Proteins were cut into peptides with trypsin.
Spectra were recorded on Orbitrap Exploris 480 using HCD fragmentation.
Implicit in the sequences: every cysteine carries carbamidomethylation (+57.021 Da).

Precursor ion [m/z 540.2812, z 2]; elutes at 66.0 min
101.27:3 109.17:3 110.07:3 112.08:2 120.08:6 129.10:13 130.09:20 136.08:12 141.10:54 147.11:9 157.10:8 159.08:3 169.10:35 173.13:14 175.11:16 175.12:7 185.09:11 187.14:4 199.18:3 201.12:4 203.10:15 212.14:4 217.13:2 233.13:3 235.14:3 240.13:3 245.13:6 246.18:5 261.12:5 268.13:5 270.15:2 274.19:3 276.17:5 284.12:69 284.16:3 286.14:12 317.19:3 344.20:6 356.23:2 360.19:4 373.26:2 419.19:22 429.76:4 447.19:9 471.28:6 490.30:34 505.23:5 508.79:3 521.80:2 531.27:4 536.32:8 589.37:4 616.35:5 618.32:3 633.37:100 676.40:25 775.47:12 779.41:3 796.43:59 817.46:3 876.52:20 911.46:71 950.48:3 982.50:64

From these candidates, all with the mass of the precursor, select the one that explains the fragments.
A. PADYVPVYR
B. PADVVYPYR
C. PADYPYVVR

Candidate C, PADYPYVVR. Counting the matched b and y ions gives 9 for A, 6 for B and 12 for C.

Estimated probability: 0.99
Explained peaks: 175.12 = y1 | 274.19 = y2 | 373.26 = y3 | 536.32 = y4 | 633.37 = y5 | 317.19 = y5^2 | 796.43 = y6 | 911.46 = y7 | 982.50 = y8 | 169.10 = b2 | 284.12 = b3 | 447.19 = b4 | 356.23 = y3-NH3 | 616.35 = y5-NH3 | 779.41 = y6-NH3 | 141.10 = a2 | 419.19 = a4 | 531.27 = prec-H2O^2 | 233.13 = int(YP-CO) | 261.12 = int(YP) | 360.19 = int(PYV) | 136.08 = Imm-Y